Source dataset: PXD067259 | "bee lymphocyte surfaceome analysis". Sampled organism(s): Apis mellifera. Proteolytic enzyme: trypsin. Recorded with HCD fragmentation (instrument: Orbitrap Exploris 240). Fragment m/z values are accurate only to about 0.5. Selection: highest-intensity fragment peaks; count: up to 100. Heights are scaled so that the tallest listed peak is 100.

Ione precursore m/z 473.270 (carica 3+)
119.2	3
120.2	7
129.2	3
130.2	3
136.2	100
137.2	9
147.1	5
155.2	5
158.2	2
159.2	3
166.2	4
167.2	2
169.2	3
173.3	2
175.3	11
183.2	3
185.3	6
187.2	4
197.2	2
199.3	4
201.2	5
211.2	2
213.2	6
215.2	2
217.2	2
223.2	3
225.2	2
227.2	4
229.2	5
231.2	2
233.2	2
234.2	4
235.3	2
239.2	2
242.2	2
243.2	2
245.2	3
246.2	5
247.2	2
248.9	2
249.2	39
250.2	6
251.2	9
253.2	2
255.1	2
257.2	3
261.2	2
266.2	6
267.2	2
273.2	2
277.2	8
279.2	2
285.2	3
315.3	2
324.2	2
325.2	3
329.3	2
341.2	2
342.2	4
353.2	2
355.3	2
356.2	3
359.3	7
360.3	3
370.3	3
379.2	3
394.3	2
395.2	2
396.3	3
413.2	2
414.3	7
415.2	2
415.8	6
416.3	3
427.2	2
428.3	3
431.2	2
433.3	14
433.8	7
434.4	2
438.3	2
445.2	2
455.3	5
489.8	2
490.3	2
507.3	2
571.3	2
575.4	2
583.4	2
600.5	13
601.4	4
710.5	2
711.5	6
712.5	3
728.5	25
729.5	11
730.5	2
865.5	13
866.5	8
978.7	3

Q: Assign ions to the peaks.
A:
175.3 → y(1) +R
246.2 → y(2) +A
359.3 → y(3) +L
600.5 → y(5) +QL
728.5 → y(6) +Q
865.5 → y(7) +H
433.3 → y(7) 2+
978.7 → y(8) +L
277.2 → b(2) +YL
249.2 → a(2)
136.2 → immonium Y
601.4 → y(5) iso1
729.5 → y(6) iso1
866.5 → y(7) iso1

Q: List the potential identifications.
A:
1. YLYLHQQLLAR [0.99]

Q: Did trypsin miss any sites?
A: There are none.

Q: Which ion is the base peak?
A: The peak at m/z 136.2 is the ion immonium Y, which here means the immonium ion of tyrosine.

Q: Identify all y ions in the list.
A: y1, y2, y3, y5, y6, y7 and y8.